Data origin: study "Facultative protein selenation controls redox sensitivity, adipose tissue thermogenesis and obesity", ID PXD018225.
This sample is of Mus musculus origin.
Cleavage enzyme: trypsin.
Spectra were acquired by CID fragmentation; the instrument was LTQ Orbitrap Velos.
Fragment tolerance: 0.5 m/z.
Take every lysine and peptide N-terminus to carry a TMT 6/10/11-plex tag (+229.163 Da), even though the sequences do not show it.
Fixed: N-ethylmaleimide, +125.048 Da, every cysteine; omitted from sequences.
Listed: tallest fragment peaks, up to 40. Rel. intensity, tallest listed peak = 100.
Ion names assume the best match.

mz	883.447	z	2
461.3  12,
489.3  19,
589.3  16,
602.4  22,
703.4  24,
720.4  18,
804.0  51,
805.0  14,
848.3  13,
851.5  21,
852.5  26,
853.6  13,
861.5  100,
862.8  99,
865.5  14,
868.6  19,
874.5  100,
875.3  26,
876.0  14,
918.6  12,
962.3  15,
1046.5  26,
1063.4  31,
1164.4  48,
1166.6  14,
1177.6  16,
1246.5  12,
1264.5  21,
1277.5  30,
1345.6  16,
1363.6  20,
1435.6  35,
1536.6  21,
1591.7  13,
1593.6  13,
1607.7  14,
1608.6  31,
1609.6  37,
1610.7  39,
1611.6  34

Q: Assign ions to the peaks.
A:
m/z 589.3: y4
m/z 720.4: y5
m/z 848.3: y6
m/z 962.3: y7
m/z 1063.4: y8
m/z 1164.4: y9
m/z 1277.5: y10
m/z 1435.6: y12
m/z 489.3: b3
m/z 602.4: b4
m/z 703.4: b5
m/z 918.6: b7
m/z 1046.5: b8
m/z 1177.6: b9
m/z 1264.5: b10
m/z 1363.6: b11
m/z 1591.7: b12
m/z 1246.5: b10-H2O
m/z 1345.6: b11-H2O
m/z 461.3: a3
m/z 874.5: precursor-H2O(2+)

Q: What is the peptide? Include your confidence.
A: TGTLTTNQMSVCR
Probability: 99%